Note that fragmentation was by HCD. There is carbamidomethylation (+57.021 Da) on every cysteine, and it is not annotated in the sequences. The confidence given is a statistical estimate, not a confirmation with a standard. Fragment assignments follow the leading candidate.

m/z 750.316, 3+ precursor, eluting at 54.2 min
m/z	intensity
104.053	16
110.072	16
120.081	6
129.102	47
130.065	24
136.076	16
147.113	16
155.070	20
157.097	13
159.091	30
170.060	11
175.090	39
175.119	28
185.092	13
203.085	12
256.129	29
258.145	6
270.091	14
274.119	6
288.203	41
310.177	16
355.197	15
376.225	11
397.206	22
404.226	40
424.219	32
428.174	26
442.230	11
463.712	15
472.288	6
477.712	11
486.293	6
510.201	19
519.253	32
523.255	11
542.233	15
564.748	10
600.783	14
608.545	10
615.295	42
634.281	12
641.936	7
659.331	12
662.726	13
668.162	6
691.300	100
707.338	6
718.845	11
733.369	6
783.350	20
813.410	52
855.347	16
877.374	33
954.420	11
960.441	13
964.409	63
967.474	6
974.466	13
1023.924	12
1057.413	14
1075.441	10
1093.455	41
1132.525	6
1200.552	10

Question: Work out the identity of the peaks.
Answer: y1 +R (175.119), y4 +GAT (404.226), y5 +N[Deamidated] (519.253), y6 +D (634.281), y7 +G (691.300), y8 +W (877.374), y9 +S (964.409), y10 +E (1093.455), y19²⁺ (1023.924), b2 +MA (203.085), b8 (783.350), b10 +CN (1057.413), y10-H2O (1075.441), a2 (175.090), PTG internal (256.129), SW internal (274.119), imm. M (104.053), imm. H (110.072), imm. W (159.091)

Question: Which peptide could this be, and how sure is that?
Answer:
- MAPTGHSTCNVESWGDN[Deamidated]GATR	99%